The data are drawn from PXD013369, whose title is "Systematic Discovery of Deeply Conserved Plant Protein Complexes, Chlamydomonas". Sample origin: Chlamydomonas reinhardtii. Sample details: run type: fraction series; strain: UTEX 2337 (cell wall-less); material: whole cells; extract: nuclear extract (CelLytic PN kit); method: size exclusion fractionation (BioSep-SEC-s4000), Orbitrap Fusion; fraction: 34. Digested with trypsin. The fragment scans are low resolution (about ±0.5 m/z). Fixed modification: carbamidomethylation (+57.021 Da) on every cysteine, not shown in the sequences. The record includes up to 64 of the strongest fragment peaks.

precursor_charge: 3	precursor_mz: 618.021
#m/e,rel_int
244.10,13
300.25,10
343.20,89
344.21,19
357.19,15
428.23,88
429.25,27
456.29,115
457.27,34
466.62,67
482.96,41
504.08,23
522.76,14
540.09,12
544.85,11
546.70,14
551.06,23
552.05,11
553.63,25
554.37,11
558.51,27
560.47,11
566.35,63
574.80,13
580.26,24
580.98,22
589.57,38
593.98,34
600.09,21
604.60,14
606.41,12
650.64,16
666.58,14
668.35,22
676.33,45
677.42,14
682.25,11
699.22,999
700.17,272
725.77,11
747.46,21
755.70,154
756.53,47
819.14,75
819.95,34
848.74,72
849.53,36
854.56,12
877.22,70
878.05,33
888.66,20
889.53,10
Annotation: 589.57 = y5, 888.66 = y8 +PMA, 558.51 = y10++ +AR, 593.98 = y11++ +A, 699.22 = y13++ +PL, 755.70 = y14++ +L, 848.74 = y15++ +W, 877.22 = y16++ +G, 343.20 = b3 +VGW, 456.29 = b4 +L, 482.96 = b9++, 428.23 = y12-H2O+++ or a4, 457.27 = b4 isotope, 889.53 = y8 isotope
Match: VGWLPLAARPMALTLSR (99%)
Modified residues: none; Elemental formula: C85H142N24O20S; Monoisotopic mass: 1851.0553 Da; Explained intensity: 61%; Protein: Glycosyl transferase CAP10 domain-containing protein (CHLRE_07g329350v5, A0A2K3DJU0); Residues: 88-104; Neutral mass: 1851.041 Da; Residues whose order the peaks leave open: P5-L6, A8-R9, P10-A12, L13-R17